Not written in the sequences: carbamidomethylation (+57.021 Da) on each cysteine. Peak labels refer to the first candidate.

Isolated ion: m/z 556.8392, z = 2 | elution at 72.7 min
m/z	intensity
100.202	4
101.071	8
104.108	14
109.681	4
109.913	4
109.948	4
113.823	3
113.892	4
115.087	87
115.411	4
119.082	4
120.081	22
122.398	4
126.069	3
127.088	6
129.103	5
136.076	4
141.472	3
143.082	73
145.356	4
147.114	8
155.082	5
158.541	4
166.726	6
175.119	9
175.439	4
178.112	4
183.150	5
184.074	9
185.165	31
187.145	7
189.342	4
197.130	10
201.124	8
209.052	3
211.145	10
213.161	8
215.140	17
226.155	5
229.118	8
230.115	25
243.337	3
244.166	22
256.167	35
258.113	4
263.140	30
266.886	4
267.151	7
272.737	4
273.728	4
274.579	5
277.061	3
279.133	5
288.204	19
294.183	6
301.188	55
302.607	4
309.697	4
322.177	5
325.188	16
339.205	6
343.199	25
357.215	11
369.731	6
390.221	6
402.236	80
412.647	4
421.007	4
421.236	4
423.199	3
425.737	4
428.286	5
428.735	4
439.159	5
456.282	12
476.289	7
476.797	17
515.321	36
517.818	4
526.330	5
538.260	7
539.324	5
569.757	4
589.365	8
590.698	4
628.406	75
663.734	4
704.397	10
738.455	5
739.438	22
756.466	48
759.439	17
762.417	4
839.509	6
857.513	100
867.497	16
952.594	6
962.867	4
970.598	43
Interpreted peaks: [(101.071, "Imm-Q"), (115.087, "a1"), (127.088, "int(GP-28)"), (129.103, "y1-18"), (143.082, "b1"), (147.114, "y1"), (155.082, "int(GP)"), (187.145, "int(LT-28)"), (197.130, "int(LT-18)"), (215.140, "int(LT)"), (226.155, "y2-18"), (230.115, "int(TQ)"), (244.166, "y2"), (256.167, "b2"), (301.188, "y3"), (325.188, "int(LTQ-18)"), (339.205, "b3-18"), (343.199, "int(LTQ)"), (357.215, "b3"), (369.731, "y7-18^2"), (402.236, "y4"), (456.282, "int(LTQL)"), (476.797, "y9-18^2"), (515.321, "y5"), (628.406, "y6"), (738.455, "y7-18"), (739.438, "y7-17"), (756.466, "y7"), (839.509, "y8-18"), (857.513, "y8"), (952.594, "y9-18"), (970.598, "y9")]
Possible peptides:
1. (carb)-VLTQLITGPK (confidence 0.99)
Mods: carbamylation on the N-terminus
Taxon: Homo sapiens
Observed mass: 1111.664 Da
Order not fixed by the main ion series: none

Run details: The sample was taken from Homo sapiens. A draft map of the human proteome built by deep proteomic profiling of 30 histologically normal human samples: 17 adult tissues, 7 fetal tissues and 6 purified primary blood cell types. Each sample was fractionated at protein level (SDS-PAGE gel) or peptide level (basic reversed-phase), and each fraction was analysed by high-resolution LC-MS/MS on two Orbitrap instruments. Sample conditions: clinical group: histologically normal; time: adult; material: heart; extract: basic reversed-phase peptide fractionation; method: basic reversed-phase fractionation, LTQ Orbitrap Velos; fraction: 16. The protease used was trypsin. The fragments were produced by HCD.